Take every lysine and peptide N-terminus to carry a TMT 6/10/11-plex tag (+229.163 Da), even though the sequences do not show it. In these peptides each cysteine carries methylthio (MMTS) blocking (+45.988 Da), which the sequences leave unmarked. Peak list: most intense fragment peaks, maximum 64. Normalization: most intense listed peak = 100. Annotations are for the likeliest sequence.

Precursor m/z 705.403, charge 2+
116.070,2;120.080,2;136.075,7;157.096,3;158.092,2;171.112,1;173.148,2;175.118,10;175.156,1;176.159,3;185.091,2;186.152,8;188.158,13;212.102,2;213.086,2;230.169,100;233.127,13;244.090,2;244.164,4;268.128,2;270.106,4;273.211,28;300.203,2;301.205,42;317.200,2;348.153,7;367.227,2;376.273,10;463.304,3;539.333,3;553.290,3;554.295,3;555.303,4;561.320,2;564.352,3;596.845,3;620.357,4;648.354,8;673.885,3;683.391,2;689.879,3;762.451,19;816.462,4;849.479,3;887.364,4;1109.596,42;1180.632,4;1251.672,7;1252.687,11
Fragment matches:
- 376.273: y1
- 463.304: y2
- 564.352: y3
- 762.451: y5
- 849.479: y6
- 1109.596: y8
- 555.303: y8++
- 301.205: b1
- 561.320: b3
- 648.354: b4
- 273.211: a1
- 620.357: a4
- 157.096: internal SP-CO
- 185.091: internal SP
- 348.153: internal PYS
- 136.075: Imm-Y
- 230.169: intact tag
Rank 1: APYSPTTSK
Reliability: 99%
Other possibilities: none
PTMs: only the fixed ones
Intensity explained: 70%
Order taken from the database: P2-Y3, P5-T6

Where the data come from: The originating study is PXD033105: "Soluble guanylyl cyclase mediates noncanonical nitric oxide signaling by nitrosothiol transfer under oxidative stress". The study's record names Mus musculus and Rattus norvegicus. Digestion enzyme: trypsin. The instrument in this experiment was Q Exactive HF.